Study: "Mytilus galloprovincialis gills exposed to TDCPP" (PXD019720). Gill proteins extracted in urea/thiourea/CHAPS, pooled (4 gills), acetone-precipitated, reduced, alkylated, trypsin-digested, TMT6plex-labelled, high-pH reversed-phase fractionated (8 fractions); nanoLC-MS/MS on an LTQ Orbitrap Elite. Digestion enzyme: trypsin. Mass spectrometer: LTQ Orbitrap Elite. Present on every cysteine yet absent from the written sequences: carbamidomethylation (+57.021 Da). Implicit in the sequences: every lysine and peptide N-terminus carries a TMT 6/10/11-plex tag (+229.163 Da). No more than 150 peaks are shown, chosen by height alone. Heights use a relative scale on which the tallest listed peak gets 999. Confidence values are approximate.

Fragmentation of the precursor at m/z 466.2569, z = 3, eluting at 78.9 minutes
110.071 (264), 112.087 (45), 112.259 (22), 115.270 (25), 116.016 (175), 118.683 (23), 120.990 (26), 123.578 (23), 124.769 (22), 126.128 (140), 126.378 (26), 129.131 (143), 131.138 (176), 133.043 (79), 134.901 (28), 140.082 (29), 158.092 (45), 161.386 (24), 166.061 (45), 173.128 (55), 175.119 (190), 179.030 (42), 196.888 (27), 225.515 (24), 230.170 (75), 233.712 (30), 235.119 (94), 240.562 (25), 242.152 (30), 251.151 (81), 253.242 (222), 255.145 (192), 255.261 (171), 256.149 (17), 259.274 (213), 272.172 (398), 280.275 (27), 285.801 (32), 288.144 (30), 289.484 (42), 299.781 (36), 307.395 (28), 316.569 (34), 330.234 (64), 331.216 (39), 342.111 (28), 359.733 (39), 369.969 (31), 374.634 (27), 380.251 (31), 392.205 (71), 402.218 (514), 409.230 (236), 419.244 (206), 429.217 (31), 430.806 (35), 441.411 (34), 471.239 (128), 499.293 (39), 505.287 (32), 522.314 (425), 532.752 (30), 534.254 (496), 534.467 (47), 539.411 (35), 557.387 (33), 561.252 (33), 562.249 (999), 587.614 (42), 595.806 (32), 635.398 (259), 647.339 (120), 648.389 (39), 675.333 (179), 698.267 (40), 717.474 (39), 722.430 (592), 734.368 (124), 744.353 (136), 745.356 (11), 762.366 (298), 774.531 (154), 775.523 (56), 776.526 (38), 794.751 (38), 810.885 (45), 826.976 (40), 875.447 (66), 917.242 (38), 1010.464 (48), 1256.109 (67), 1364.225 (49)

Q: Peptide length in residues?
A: Residues: 10.

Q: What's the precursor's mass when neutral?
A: 1395.749 Da, from (m/z − 1.00728) × 3.

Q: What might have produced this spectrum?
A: GDCISIIHPR, 99%

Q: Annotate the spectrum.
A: 110.071: imm H, 112.087: imm R-NH3, 126.128: tag reporter, 129.131: tag reporter, 131.138: tag reporter, 133.043: imm C(cam), 158.092: y1-NH3, 175.119: y1, 230.170: intact tag, 235.119: internal-HP, 251.151: internal-IH, 255.145: y2-NH3, 256.149: y2-NH3 iso1, 272.172: y2, 392.205: y3-NH3, 402.218: b2, 409.230: y3, 505.287: y4-NH3, 522.314: y4, 534.254: a3, 562.249: b3, 635.398: y5, 647.339: a4, 675.333: b4, 722.430: y6, 734.368: a5, 744.353: b5-H2O, 745.356: b5-H2O iso1, 762.366: b5, 875.447: b6

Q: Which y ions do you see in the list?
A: y1, y2, y3, y4, y5 and y6.

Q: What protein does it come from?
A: Putative C1q domain containing protein MgC1q8 (MgC1q8, F0V445), residues 172 to 181.

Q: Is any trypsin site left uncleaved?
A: It has none.

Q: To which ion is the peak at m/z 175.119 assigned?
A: m/z 175.119, ion y1, the last residue (R), charge 1+.